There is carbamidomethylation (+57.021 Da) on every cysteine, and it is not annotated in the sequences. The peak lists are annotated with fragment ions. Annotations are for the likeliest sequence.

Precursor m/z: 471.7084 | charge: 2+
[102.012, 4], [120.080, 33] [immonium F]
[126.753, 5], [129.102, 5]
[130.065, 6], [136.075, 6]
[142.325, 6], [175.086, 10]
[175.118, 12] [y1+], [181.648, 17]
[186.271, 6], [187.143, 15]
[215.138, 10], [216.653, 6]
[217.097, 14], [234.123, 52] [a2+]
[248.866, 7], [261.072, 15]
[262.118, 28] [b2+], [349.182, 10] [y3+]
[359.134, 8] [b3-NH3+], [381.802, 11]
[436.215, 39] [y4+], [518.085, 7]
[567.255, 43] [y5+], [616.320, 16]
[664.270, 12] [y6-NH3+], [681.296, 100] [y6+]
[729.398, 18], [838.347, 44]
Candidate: NFNMSSSR
Estimated confidence: confident
Also possible: none close
Chemical formula: C37H59N13O14S
Precursor mass error: -0.3 ppm
Share of listed intensity explained: 60%
Cleavages seen: 5 of 7
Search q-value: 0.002
Observed mass: 941.402 Da
Order not shown by the fragments: N1-F2

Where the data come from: The sample was taken from Homo sapiens. Experimental condition: strain: HTR-8/SVneo; material: cell lysate; treatment: anti-HA immunoprecipitation; extract: anti-HA immunoprecipitate, in-gel tryptic digest. The peptides come from proteins digested with trypsin. Instrument of acquisition: Orbitrap Eclipse. Peaks come from MaxQuant's processed lists, in which most multiply charged fragments are given as 1+.